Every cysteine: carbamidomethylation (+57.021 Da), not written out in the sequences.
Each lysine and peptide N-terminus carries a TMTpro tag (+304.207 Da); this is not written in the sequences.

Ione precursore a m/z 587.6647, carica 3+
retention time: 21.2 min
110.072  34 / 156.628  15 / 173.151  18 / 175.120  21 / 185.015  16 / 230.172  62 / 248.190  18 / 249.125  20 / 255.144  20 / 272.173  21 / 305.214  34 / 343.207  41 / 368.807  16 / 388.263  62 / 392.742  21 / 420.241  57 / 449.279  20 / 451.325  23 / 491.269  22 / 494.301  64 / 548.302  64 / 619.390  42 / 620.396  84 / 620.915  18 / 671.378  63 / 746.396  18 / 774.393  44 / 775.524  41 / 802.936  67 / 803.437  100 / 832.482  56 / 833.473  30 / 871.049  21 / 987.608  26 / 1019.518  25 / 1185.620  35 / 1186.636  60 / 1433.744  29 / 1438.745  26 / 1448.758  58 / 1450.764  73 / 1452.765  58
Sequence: DAGPEPDKAPR
Confidence: 0.99
Not ruled out: n/a
Theoretical neutral mass: 1759.9714 Da; Error: +0.5 ppm; Matched intensity: 35%; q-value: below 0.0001; Source protein: Diacylglycerol kinase zeta (Dgkz, Q80UP3); Protein positions: 28-38; Precursor neutral mass: 1759.972 Da
Interpreted peaks:
110.072  34 n/a / 156.628  15 n/a / 173.151  18 n/a / 175.120  21 y1 / 185.015  16 n/a / 230.172  62 n/a / 248.190  18 n/a / 249.125  20 n/a / 255.144  20 y2-NH3 / 272.173  21 y2 / 305.214  34 whole tag / 343.207  41 y3 / 368.807  16 n/a / 388.263  62 y4(2+) / 392.742  21 n/a / 420.241  57 b1 / 449.279  20 n/a / 451.325  23 n/a / 491.269  22 b2 / 494.301  64 y6(2+) / 548.302  64 b3 / 619.390  42 n/a / 620.396  84 n/a / 620.915  18 n/a / 671.378  63 y10(2+) / 746.396  18 n/a / 774.393  44 b5 / 775.524  41 y4 / 802.936  67 n/a / 803.437  100 n/a / 832.482  56 n/a / 833.473  30 n/a / 871.049  21 n/a / 987.608  26 y6 / 1019.518  25 n/a / 1185.620  35 n/a / 1186.636  60 n/a / 1433.744  29 n/a / 1438.745  26 n/a / 1448.758  58 n/a / 1450.764  73 n/a / 1452.765  58 n/a

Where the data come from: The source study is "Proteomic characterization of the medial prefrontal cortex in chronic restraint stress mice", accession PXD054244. This sample is of Mus musculus origin. Proteins were digested with trypsin. Instrument: Orbitrap Fusion Lumos.